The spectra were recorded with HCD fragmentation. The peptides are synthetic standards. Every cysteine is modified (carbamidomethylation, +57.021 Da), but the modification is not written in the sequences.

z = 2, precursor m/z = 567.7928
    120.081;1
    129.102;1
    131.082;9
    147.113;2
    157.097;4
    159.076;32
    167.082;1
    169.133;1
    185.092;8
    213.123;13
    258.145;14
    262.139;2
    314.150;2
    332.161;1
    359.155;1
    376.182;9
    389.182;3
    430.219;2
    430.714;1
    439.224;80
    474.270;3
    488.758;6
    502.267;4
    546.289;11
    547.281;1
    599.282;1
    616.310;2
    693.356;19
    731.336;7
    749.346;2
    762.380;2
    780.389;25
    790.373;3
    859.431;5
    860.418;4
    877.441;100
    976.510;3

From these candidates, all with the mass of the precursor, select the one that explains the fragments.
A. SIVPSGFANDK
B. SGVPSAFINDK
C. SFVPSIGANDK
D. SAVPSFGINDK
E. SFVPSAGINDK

D. The number of matched b and y ions is 3 for A, 3 for B, 3 for C, 12 for D and 4 for E.

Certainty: 0.99
Assigned peaks:
imm(F) 120.081
y1-H2O+ 129.102
a2+ 131.082
y1+ 147.113
int PS-CO 157.097
b2+ 159.076
int PS-H2O 167.082
int PS 185.092
b3+ 258.145
y2+ 262.139
int PSF-H2O 314.150
int PSF 332.161
y3-NH3+ 359.155
y3+ 376.182
int PSFG 389.182
y8-H2O++ 430.219
y8-NH3++ 430.714
y8++ 439.224
y9++ 488.758
int PSFGI 502.267
y5+ 546.289
int PSFGIN 616.310
y6+ 693.356
y7-H2O+ 762.380
y7+ 780.389
y8-H2O+ 859.431
y8-NH3+ 860.418
y8+ 877.441
y9+ 976.510